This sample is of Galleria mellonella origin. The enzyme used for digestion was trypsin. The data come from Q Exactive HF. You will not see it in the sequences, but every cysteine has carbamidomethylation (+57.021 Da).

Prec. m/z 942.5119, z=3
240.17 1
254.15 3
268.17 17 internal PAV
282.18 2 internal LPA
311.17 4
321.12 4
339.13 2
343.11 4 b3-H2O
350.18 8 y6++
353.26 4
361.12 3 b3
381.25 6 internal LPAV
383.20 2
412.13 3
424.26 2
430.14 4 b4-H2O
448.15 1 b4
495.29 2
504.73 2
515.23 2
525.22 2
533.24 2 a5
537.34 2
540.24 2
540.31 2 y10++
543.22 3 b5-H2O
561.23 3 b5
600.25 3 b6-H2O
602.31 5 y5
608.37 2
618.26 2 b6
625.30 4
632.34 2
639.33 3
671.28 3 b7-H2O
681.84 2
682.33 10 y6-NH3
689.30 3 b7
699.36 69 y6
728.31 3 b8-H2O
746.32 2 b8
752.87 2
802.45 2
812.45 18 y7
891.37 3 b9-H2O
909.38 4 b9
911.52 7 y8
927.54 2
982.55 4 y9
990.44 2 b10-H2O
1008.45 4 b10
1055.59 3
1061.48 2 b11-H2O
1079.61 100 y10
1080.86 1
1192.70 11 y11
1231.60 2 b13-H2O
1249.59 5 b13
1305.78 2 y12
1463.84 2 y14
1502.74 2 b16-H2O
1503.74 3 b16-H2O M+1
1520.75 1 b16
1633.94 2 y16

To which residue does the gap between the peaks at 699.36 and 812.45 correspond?
The interval measures 113.09 and matches leucine or isoleucine (L/I), residue mass 113.08.

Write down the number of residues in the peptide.
The peptide is 28 residues long.

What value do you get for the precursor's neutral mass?
First m/z − 1.00728, then × 3: 2824.514 Da.

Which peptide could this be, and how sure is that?
EACSLGAGYVALGLGTLLPAVLPPACVR
Probability: 99%

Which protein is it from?
Apolipophorin (Q68YP1), residues 1178 to 1205 (not unique: other genes encoding it, 1).

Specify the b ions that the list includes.
b3, b4, b5, b6, b7, b8, b9, b10, b13 and b16.

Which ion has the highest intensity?
That peak, m/z 1079.61, is y10: the last 10 residues (PAVLPPACVR), charge 1+.

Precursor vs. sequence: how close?
From the calculated m/z, 942.5066, an error of +5.6 ppm follows.